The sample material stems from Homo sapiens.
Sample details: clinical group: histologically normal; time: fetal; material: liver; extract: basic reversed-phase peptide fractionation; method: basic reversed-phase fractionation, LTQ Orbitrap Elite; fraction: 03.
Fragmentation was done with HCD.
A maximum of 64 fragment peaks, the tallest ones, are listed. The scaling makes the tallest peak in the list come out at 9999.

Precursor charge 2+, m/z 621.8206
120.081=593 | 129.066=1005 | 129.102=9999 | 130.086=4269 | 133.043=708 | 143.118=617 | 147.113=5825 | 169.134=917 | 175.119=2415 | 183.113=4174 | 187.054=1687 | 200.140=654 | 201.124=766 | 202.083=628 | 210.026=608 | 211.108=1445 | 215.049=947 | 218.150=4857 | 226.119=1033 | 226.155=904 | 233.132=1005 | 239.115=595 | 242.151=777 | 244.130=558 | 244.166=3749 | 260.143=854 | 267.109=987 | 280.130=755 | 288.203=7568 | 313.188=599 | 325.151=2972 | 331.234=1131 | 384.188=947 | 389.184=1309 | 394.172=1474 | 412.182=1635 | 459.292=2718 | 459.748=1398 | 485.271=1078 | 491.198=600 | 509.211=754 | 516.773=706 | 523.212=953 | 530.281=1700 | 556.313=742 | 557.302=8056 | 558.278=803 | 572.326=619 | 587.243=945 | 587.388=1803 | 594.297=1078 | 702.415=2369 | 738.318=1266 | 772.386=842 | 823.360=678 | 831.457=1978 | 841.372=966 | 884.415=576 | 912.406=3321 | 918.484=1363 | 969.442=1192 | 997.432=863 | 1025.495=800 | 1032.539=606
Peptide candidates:
  [Gln->pyro-Glu]-QVNSEDKGALAK (99%)
Modified residues: cyclisation to pyroglutamate on the N-terminus
Theoretical neutral mass: 1241.6252 Da
Precursor mass error: +1.2 ppm
Intensity explained: 64%
Bond coverage: 10 of 11
From protein: Large ribosomal subunit protein eL8 (RPL7A, P62424)
Position in protein: 206-217
Species: Homo sapiens
Measured neutral mass: 1241.627 Da
Explained peaks: 147.113 -> y1; 218.150 -> y2; 331.234 -> y3; 459.292 -> y5; 587.388 -> y6; 702.415 -> y7; 831.457 -> y8; 918.484 -> y9; 459.748 -> y9^2; 1032.539 -> y10; 516.773 -> y10^2; 211.108 -> b2; 325.151 -> b3; 412.182 -> b4; 841.372 -> b8; 912.406 -> b9; 1025.495 -> b10; 129.102 -> y1-H2O; 130.086 -> y1-NH3; 200.140 -> y2-H2O; 201.124 -> y2-NH3; 557.302 -> y11-H2O^2; 394.172 -> b4-H2O; 523.212 -> b5-H2O; 823.360 -> b8-H2O; 183.113 -> a2; 384.188 -> a4; 884.415 -> a9; 129.066 -> int. GA; 202.083 -> int. NS; 242.151 -> int. GAL; 244.130 -> int. DK; 313.188 -> int. GALA